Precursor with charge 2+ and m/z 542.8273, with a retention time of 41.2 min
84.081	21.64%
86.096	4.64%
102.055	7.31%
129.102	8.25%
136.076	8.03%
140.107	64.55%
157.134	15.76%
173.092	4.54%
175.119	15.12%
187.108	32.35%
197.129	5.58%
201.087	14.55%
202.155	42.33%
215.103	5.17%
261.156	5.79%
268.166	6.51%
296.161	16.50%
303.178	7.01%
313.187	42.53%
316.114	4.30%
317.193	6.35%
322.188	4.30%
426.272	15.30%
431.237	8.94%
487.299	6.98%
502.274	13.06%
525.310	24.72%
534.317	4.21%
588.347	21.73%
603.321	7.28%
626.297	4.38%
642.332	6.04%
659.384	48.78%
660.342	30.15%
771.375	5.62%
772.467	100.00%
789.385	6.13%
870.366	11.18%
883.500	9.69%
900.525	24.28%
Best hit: K[Propionyl]GAIIDKQR
Posterior probability: 75%
Alternatives: [Propionyl]-KGAIIDKQR [15%]
Protein: Uracil-DNA glycosylase (ung, Q8X444)
Position in protein: 171-179
Protein's organism: Escherichia coli
Assignments for the first candidate: 84.08 [imm. K-NH3]; 86.10 [imm. L/I]; 157.13 [a1]; 175.12 [y1]; 296.16 [b3-NH3]; 303.18 [y2]; 313.19 [b3]; 426.27 [b4]; 534.32 [prec-NH3 2+]; 659.38 [y5]; 772.47 [y6]; 883.50 [y8-NH3]; 900.53 [y8]

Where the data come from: Organisms in this study: Escherichia coli and Homo sapiens. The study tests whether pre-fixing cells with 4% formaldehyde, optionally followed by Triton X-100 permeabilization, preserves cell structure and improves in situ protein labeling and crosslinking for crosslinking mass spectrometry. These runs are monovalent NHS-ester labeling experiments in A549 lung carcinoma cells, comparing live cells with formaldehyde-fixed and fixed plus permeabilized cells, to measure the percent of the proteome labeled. Recorded for this sample: strain: A549; material: cells; treatment: 4% formaldehyde fixation; dose: 1 mM labeling reagent; time: 30 min labeling; medium: Ham's F-12K with 10% FBS. The proteins underwent trypsin digestion. How were the spectra acquired? On Orbitrap Eclipse, using HCD.